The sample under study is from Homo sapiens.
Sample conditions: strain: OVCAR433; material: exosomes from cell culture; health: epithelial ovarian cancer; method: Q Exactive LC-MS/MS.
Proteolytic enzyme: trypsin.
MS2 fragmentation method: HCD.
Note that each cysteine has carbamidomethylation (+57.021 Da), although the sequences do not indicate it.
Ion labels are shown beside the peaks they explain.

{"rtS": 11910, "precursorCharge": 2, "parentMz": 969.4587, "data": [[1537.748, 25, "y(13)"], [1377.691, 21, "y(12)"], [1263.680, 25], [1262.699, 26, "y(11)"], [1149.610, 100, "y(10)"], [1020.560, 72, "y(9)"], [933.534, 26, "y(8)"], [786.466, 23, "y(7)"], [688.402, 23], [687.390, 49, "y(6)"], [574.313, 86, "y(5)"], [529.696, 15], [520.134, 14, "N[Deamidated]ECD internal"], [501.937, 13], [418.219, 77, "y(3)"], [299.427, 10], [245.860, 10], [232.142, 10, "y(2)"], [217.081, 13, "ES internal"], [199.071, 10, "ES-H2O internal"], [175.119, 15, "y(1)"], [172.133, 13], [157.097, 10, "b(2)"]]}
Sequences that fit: {"GVN[Deamidated]ECDIESFVLGVWGR": "fairly confident, 95%"}
Mods: deamidation on N3
Theoretical neutral mass: 1936.8989 Da
Error: +2.0 ppm
Bond coverage: 13 of 16
Species: Homo sapiens
Neutral mass: 1936.903 Da
Order not shown by the fragments: G1-V2, N3-E4, G13-V14